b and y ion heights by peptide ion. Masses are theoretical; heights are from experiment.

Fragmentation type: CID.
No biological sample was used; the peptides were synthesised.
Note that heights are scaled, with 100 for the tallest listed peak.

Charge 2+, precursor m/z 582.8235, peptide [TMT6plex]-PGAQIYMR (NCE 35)
175.119 19 (y1)
306.159 4 (y2)
384.244 15 (b2)
455.282 33 (b3)
469.223 11 (y3)
696.424 100 (b5)
710.365 15 (y5)
781.403 11 (y6)
838.424 26 (y7)
859.488 93 (b6)
990.528 56 (b7)

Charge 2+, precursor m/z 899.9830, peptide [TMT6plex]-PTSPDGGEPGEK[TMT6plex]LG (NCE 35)
428.271 8 (b2)
515.303 21 (b3)
546.381 21 (y3)
612.355 1 (b4)
642.835 1 (y11²⁺)
675.424 4 (y4)
727.382 100 (b5)
732.445 2 (y5)
784.404 5 (b6)
805.925 44 (b12²⁺)
829.498 74 (y6)
841.425 8 (b7)
862.467 41 (b13²⁺)
958.541 2 (y7)
970.468 46 (b8)
1015.562 3 (y8)
1067.521 1 (b9)
1072.584 80 (y9)
1124.542 2 (b10)
1187.611 2 (y10)
1253.585 12 (b11)
1284.663 21 (y11)
1371.695 5 (y12)
1472.743 2 (y13)

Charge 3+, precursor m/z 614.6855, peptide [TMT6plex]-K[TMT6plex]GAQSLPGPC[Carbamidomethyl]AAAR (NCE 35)
294.218 1 (b1²⁺)
322.728 6 (b2²⁺)
358.247 7 (b3²⁺)
388.230 3 (y4)
400.198 21 (y8²⁺)
422.276 20 (b4²⁺)
456.740 13 (y9²⁺)
465.792 76 (b5²⁺)
522.334 78 (b6²⁺)
548.261 3 (y5)
570.861 3 (b7²⁺)
587.428 1 (b1)
599.371 10 (b8²⁺)
645.314 7 (y6)
702.335 11 (y7)
715.487 2 (b3)
727.913 4 (b10²⁺)
763.432 6 (b11²⁺)
799.388 100 (y8)
834.469 4 (b13²⁺)
843.545 31 (b4)
912.472 5 (y9)
930.577 3 (b5)
999.504 5 (y10)
1043.661 12 (b6)
1127.563 2 (y11)
1255.621 1 (y13)

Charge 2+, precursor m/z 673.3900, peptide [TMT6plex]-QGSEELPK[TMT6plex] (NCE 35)
358.229 19 (b1)
376.276 18 (y1)
415.250 7 (b2)
473.328 100 (y2)
502.282 10 (b3)
586.413 26 (y3)
631.325 27 (b4)
715.455 16 (y4)
760.367 65 (b5)
844.498 6 (y5)
873.452 64 (b6)
931.530 8 (y6)
970.504 3 (b7)
988.551 35 (y7)

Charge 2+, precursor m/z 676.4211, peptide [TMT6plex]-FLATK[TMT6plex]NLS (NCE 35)
377.239 50 (b1)
488.305 7 (y7²⁺)
490.323 43 (b2)
510.336 36 (b5²⁺)
561.360 33 (b3)
567.358 100 (b6²⁺)
623.900 99 (b7²⁺)
662.407 14 (b4)
690.435 17 (y4)
791.482 39 (y5)
862.520 61 (y6)
975.604 55 (y7)
1019.665 2 (b5)
1133.708 2 (b6)